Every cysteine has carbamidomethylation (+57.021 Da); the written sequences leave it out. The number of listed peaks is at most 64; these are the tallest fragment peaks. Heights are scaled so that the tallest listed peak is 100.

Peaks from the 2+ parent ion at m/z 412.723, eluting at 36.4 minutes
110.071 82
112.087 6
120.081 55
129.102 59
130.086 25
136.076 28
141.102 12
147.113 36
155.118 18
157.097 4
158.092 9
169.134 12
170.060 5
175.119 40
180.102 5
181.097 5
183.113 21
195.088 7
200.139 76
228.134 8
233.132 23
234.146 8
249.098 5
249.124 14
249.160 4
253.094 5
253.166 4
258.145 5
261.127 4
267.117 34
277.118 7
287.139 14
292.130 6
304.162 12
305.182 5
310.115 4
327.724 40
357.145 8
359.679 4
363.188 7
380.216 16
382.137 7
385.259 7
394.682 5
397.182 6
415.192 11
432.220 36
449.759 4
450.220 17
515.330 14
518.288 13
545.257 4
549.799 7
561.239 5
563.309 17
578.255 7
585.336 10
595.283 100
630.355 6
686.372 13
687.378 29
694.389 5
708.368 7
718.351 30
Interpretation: HGDIGLGR
Confidence: 95%
Formula: C34H57N13O11
Calculated monoisotopic mass: 823.4300 Da
Bonds covered: 4 of 7
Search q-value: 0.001
Observed mass: 823.431 Da
Matched peaks:
110.071,Imm-H
112.087,Imm-R-NH3
158.092,y1-NH3
175.119,y1
195.088,b2
310.115,b3
515.330,y5
630.355,y6
687.378,y7

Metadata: Enzyme used for proteolysis: trypsin. Tandem mass spectra were obtained on Orbitrap Exploris 480 by means of HCD fragmentation.